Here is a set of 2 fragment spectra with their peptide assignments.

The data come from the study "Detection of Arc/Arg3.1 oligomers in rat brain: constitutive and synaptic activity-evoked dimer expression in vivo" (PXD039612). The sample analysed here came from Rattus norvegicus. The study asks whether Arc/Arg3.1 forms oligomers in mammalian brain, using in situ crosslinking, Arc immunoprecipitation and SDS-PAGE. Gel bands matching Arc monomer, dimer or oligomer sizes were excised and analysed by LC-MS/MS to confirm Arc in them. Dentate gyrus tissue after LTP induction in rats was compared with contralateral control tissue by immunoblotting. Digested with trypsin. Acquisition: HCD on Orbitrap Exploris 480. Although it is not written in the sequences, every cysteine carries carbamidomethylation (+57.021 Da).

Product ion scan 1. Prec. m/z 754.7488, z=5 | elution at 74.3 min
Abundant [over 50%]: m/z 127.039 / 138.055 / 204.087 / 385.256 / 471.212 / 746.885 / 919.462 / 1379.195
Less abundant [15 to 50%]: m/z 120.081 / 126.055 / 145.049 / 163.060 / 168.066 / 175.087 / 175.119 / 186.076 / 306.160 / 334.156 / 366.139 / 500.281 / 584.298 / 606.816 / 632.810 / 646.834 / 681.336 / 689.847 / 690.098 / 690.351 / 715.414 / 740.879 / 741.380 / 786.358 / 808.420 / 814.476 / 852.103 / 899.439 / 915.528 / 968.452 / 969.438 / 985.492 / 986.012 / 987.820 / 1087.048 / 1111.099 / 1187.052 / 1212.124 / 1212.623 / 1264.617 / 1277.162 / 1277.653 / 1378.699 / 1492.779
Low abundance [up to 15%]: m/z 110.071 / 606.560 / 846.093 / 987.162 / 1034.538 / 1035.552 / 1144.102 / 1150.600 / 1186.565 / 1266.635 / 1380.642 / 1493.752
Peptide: FWHISDLHLDPN[+1216.4229]YTVSKDPLR [probable]
Ion assignments:
mz,ion
204.09,HexNAc oxonium
138.06,HexNAc fragment oxonium
1379.20,Y1 2+ isotope
385.26,y3
919.46,Y1 3+
471.21,b3
168.07,HexNAc-2H2O oxonium
1378.70,Y1 2+
1264.62,b10
715.41,y6
690.35,Y1 4+ 2nd isotope
1277.65,Y0 2+ isotope
690.10,Y1 4+ isotope
584.30,b4
632.81,b10 2+
689.85,Y1 4+
186.08,HexNAc-H2O oxonium
366.14,HexHexNAc oxonium
681.34,b11 2+
814.48,y7
306.16,a2
1277.16,Y0 2+
915.53,y8
500.28,y4
334.16,b2
899.44,b7
120.08,imm(F)
175.12,y1
786.36,b6
110.07,imm(H)
987.16,Y2 3+

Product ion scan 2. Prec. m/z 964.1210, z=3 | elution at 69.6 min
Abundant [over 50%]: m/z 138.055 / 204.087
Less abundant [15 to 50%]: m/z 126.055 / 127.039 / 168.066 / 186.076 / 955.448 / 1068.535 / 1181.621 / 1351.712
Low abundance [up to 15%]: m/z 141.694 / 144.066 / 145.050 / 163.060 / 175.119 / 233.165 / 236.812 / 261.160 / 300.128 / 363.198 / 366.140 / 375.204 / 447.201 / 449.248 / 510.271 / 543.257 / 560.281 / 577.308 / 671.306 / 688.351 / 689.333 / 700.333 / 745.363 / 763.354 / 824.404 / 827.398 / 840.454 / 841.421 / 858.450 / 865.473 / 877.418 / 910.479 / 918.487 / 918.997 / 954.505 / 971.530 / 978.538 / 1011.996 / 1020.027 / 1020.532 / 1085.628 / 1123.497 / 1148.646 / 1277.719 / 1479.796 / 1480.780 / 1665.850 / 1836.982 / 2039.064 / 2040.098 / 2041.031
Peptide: LFNGQQGIIIQN[+1054.3700]FSTR [probable]
Taxon: Rattus norvegicus
Ion assignments:
mz,ion
204.09,HexNAc oxonium
138.06,HexNAc fragment oxonium
168.07,HexNAc-2H2O oxonium
186.08,HexNAc-H2O oxonium
363.20,y3
366.14,HexHexNAc oxonium
510.27,y4
971.53,b9
1020.53,Y1 2+ isotope
560.28,b5
919.00,Y0 2+ isotope
978.54,y8
233.17,a2
1148.65,y10
671.31,b6-NH3
2039.06,Y1
858.45,b8
144.07,HexNAc fragment oxonium
261.16,b2
543.26,b5-NH3
954.51,b9-NH3
918.49,Y0 2+
841.42,b8-NH3
688.35,b6
745.36,b7
375.20,b3
1020.03,Y1 2+
447.20,int. FNGQ
175.12,y1